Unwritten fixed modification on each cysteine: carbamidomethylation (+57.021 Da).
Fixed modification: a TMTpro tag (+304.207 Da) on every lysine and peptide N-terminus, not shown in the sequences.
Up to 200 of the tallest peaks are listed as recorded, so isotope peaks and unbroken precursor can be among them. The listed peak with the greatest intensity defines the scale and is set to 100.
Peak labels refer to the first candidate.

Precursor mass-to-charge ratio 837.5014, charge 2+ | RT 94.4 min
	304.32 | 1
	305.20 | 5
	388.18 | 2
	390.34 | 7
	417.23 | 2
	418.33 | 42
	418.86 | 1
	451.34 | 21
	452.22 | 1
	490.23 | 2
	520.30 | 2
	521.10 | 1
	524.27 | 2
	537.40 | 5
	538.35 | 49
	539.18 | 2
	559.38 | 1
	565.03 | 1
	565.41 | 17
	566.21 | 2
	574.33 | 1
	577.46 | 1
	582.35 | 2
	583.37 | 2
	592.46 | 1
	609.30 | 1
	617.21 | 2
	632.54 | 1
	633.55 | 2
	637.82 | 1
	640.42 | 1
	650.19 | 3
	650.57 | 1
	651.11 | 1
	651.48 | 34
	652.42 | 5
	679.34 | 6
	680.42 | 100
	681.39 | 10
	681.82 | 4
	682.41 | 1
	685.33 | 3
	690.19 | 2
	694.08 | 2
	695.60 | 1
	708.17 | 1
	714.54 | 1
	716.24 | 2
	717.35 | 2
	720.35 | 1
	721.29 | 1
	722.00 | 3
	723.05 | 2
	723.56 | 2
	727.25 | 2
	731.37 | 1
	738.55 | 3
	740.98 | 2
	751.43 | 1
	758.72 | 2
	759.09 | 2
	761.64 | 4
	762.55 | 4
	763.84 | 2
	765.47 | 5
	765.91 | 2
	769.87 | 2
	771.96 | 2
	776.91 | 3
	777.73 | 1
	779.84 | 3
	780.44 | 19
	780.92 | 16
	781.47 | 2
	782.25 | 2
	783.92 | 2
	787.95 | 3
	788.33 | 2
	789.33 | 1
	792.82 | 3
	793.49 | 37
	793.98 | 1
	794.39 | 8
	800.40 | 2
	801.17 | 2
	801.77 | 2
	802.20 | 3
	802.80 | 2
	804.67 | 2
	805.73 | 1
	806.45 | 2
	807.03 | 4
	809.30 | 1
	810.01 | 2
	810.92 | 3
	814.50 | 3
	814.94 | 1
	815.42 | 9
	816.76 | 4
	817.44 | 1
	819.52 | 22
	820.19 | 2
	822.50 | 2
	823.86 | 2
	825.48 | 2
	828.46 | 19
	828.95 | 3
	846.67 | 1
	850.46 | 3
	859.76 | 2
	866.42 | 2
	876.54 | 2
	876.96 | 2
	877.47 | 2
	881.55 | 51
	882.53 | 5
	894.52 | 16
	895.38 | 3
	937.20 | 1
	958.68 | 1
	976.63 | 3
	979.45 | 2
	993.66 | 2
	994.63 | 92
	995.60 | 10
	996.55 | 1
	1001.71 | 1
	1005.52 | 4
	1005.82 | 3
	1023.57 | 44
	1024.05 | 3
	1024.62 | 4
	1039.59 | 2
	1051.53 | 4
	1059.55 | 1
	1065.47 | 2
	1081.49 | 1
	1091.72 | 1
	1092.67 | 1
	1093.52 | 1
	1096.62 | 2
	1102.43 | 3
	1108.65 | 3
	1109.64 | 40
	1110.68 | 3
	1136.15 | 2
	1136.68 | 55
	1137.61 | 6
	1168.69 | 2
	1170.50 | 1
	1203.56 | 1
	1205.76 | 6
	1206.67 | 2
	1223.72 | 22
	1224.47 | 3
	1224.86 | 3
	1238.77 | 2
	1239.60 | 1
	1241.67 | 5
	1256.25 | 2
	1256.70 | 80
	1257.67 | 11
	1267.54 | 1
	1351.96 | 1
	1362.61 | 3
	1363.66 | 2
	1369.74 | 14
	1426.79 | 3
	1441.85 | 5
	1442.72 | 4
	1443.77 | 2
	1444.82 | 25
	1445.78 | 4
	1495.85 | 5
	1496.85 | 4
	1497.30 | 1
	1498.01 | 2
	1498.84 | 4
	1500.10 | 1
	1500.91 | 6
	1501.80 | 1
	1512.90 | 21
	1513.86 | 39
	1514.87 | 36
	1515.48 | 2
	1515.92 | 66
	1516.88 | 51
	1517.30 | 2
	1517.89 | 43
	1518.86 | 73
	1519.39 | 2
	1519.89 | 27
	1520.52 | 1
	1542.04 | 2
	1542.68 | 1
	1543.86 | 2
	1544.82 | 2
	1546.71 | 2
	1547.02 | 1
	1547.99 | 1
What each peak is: b3 680.42, y6 994.63, y8 1256.70, b7 1136.68, y5 881.55, y2 538.35, b6 1023.57, b1 418.33, y7 1109.64, b4 793.49, y3 651.48, b8 1223.72, y1 451.34, p-18^2 828.46, y4 780.44, b2 565.41, b5 894.52, y8 iso1 1257.67, b3 iso1 681.39, y6 iso1 995.60, a1 390.34, b8-18 1205.76, b7 iso1 1137.61, a2 537.40, y5 iso1 882.53, a4 765.47, b6-18 1005.52, y6-18 976.63, y7 iso1 1110.68, b5 iso1 895.38, a7 1108.65, y2 iso1 539.18, b5-18 876.54, b2 iso1 566.21, b8-18 iso1 1206.67, y1 iso1 452.22
Best hit: LFDITELSK
Match confidence: 99%
Lower-ranked matches: none in contention
Modifications: only the fixed ones
Monoisotopic mass: 1672.9897 Da
Precursor error: -0.8 ppm
Intensity explained: 52%
Bond coverage: 8 of 8
Measured neutral mass: 1672.988 Da
Stretches of unproven order: none

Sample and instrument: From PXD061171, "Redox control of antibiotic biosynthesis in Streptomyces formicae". Sample species: Streptomyces formicae. Recorded for this sample: material: whole-cell biomass; medium: SFM agar; time: 5 days growth. Protease: trypsin. How were the spectra acquired? On Orbitrap Eclipse, using CID. Fragments were measured at unit resolution, so match them within 0.5 m/z.